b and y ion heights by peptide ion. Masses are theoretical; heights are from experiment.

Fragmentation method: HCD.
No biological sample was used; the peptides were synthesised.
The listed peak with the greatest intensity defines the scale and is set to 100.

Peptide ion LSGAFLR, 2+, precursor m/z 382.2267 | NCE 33
175.119 100 y1
201.123 13 b2
258.145 19 b3
288.203 11 y2
435.271 7 y3

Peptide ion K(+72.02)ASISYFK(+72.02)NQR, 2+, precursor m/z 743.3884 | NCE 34
175.119 100 y1
272.160 81 b2
303.178 9 y2
359.193 81 b3
417.220 14 y3
617.337 19 y4
764.405 27 y5
927.468 28 y6
1014.500 68 y7
1127.584 11 y8
1214.616 33 y9
1285.654 10 y10

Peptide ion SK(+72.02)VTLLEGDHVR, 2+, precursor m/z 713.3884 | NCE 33
175.119 18 y1
274.187 4 y2
288.155 100 b2
387.224 29 b3
411.246 33 y3
413.214 1 y7^2
469.756 1 y8^2
488.271 10 b4
520.280 1 y9^2
526.273 2 y4
569.814 2 y10^2
583.295 29 y5
601.356 4 b5
712.337 39 y6
825.421 52 y7
938.505 31 y8
1039.553 88 y9
1138.621 59 y10
1152.589 1 b10
1251.658 2 b11

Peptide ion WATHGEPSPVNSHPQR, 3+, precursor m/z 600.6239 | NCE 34
175.119 37 y1
258.124 13 b2
269.148 10 y4^2
312.664 4 y5^2
359.171 5 b3
369.686 9 y6^2
390.177 4 b7^2
400.230 94 y3
419.220 5 y7^2
433.693 8 b8^2
467.746 37 y8^2
482.220 9 b9^2
511.262 6 y9^2
537.289 19 y4
559.789 28 y10^2
624.310 31 y11^2
624.321 31 y5
652.821 13 y12^2
682.294 35 b6
721.350 17 y13^2
738.364 100 y6
771.874 5 y14^2
837.433 15 y7
866.379 25 b8
934.485 31 y8
1021.517 16 y9
1062.500 6 b10
1118.570 18 y10
1263.575 6 b12
1304.634 6 y12

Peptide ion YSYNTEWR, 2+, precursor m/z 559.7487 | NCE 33
175.119 39 y1
251.103 23 b2
361.198 40 y2
490.241 13 y3
591.289 31 y4
705.331 61 y5
868.395 100 y6
955.427 92 y7